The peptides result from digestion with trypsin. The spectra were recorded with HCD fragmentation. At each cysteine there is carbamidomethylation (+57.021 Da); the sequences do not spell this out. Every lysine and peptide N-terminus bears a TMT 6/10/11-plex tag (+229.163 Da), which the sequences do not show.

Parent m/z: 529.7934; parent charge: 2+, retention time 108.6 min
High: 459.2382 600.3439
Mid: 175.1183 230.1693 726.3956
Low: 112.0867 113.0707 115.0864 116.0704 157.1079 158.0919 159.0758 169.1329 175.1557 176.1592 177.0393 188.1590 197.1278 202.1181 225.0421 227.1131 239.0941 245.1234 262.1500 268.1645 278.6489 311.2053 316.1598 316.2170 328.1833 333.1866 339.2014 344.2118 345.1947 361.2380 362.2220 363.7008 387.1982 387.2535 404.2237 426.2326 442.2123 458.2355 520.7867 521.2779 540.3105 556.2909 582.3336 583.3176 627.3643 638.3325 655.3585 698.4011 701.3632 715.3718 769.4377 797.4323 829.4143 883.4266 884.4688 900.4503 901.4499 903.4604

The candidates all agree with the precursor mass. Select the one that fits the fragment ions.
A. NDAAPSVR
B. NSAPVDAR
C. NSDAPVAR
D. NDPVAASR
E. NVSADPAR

D. How many b and y ions does each candidate match? 6 for A, 5 for B, 4 for C, 13 for D and 5 for E.

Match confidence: confident
Identified fragments:
m/z 112.0867: imm. R-NH3
m/z 157.1079: y1-H2O
m/z 158.0919: y1-NH3
m/z 159.0758: int(AS)
m/z 169.1329: int(PV-CO)
m/z 175.1183: y1
m/z 197.1278: int(PV)
m/z 230.1693: tag ion
m/z 245.1234: y2-NH3
m/z 262.1500: y2
m/z 268.1645: int(PVA)
m/z 316.1598: y3-NH3
m/z 316.2170: a1
m/z 333.1866: y3
m/z 339.2014: int(PVAA)
m/z 344.2118: b1
m/z 387.1982: y4-NH3
m/z 404.2237: y4
m/z 426.2326: int(PVAAS)
m/z 442.2123: b2-NH3
m/z 459.2382: b2
m/z 520.7867: precursor-H2O 2+
m/z 521.2779: precursor-NH3 2+
m/z 556.2909: b3
m/z 582.3336: y6-H2O
m/z 583.3176: y6-NH3
m/z 600.3439: y6
m/z 627.3643: a4
m/z 638.3325: b4-NH3
m/z 655.3585: b4
m/z 698.4011: a5
m/z 715.3718: y7
m/z 726.3956: b5
m/z 769.4377: a6
m/z 797.4323: b6
m/z 884.4688: b7